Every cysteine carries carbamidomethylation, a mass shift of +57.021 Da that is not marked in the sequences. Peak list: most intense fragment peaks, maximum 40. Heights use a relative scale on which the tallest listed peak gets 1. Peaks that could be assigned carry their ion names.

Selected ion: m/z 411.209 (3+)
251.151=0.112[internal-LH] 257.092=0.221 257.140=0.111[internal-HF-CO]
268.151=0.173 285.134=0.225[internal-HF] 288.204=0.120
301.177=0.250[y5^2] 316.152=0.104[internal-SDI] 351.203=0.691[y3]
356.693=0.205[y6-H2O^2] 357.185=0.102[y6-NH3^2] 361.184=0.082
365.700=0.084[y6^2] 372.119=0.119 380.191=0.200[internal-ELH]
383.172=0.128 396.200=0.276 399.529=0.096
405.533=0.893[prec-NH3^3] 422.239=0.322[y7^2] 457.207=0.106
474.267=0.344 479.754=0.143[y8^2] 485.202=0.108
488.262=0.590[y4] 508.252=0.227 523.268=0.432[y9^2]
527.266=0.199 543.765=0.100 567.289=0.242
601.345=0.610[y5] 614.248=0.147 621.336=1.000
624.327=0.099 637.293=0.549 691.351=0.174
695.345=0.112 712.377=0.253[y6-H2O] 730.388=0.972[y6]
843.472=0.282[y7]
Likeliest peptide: WSDIELHFGK, probability 0.99
Molecular formula: C58H82N14O16; Calculated mass: 1230.6033 Da; Share of listed intensity explained: 59%; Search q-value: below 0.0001; Taxon: Myxococcus xanthus; Measured neutral mass: 1230.605 Da; Stretches of unproven order: F8-K10

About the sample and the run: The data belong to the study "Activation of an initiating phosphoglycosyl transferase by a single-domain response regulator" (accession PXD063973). Species sampled: Myxococcus xanthus DK 1622. Protein digestion was performed with trypsin. Instrument: Orbitrap Exploris 480 (fragmentation by HCD).